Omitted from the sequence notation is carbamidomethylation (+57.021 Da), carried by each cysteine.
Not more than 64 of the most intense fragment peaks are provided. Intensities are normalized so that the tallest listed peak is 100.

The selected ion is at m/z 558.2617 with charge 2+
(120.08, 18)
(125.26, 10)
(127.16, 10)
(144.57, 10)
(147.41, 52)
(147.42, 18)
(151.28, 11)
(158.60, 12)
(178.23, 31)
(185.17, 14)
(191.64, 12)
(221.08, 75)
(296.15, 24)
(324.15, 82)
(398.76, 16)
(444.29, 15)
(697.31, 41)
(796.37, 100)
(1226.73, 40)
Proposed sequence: HWPFEVVSD (confidence 0.99)
PTMs: none
Chemical formula: C53H70N12O15
Monoisotopic mass: 1114.5084 Da
Error: +0.4 ppm
Share of listed intensity explained: 57%
Cleavages seen: 4 of 8
Observed mass: 1114.509 Da
Residues whose order the peaks leave open: H1-W2, P3-E5, S8-D9
Annotated peaks:
b6: 796.37
b2: 324.15
y2: 221.08
b5: 697.31
a2: 296.15
F immonium: 120.08

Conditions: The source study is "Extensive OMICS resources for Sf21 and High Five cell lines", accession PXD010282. The study's record names Spodoptera frugiperda and Trichoplusia ni. Experimental condition: strain: High Five; material: cells; extract: tryptic peptides, high pH reversed-phase prefractionated; method: MaxQuant Andromeda peak list, HCD FTMS. The sample was digested using trypsin. Note that fragments of known charge are reported as if singly charged.